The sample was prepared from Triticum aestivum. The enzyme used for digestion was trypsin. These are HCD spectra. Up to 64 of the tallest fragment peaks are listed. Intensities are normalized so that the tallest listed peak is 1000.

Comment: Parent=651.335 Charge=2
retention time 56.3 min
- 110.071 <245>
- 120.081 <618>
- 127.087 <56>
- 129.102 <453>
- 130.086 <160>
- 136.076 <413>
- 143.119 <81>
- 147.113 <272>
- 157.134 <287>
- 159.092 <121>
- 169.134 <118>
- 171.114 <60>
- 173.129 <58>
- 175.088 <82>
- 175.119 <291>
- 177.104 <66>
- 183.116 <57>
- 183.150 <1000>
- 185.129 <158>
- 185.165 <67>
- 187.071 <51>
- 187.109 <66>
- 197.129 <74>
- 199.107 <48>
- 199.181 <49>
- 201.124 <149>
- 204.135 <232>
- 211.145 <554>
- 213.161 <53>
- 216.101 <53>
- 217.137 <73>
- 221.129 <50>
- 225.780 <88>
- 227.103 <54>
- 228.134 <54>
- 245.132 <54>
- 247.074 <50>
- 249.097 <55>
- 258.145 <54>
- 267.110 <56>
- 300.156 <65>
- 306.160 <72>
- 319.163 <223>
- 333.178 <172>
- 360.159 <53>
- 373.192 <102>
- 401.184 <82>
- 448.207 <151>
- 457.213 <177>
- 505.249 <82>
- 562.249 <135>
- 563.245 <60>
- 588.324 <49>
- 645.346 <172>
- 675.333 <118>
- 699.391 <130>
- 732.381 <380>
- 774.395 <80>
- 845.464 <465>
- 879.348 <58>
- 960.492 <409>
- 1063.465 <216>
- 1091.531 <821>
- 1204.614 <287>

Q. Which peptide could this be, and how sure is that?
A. PLMDLSGWNIR - firm, 99%

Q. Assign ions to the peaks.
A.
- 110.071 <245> [none]
- 120.081 <618> [none]
- 127.087 <56> [none]
- 129.102 <453> [none]
- 130.086 <160> [none]
- 136.076 <413> [none]
- 143.119 <81> [none]
- 147.113 <272> [none]
- 157.134 <287> [none]
- 159.092 <121> [imm W]
- 169.134 <118> [none]
- 171.114 <60> [none]
- 173.129 <58> [internal LS-CO]
- 175.088 <82> [none]
- 175.119 <291> [y1+]
- 177.104 <66> [none]
- 183.116 <57> [none]
- 183.150 <1000> [a2+]
- 185.129 <158> [none]
- 185.165 <67> [none]
- 187.071 <51> [none]
- 187.109 <66> [none]
- 197.129 <74> [none]
- 199.107 <48> [none]
- 199.181 <49> [none]
- 201.124 <149> [internal LS]
- 204.135 <232> [none]
- 211.145 <554> [b2+]
- 213.161 <53> [none]
- 216.101 <53> [none]
- 217.137 <73> [internal LM-CO]
- 221.129 <50> [none]
- 225.780 <88> [none]
- 227.103 <54> [none]
- 228.134 <54> [internal NI]
- 245.132 <54> [internal LM]
- 247.074 <50> [internal MD]
- 249.097 <55> [none]
- 258.145 <54> [internal LSG]
- 267.110 <56> [none]
- 300.156 <65> [none]
- 306.160 <72> [none]
- 319.163 <223> [none]
- 333.178 <172> [none]
- 360.159 <53> [internal LMD]
- 373.192 <102> [none]
- 401.184 <82> [none]
- 448.207 <151> [none]
- 457.213 <177> [b4+]
- 505.249 <82> [none]
- 562.249 <135> [none]
- 563.245 <60> [none]
- 588.324 <49> [y4+]
- 645.346 <172> [y5+]
- 675.333 <118> [none]
- 699.391 <130> [none]
- 732.381 <380> [y6+]
- 774.395 <80> [none]
- 845.464 <465> [y7+]
- 879.348 <58> [none]
- 960.492 <409> [y8+]
- 1063.465 <216> [none]
- 1091.531 <821> [y9+]
- 1204.614 <287> [y10+]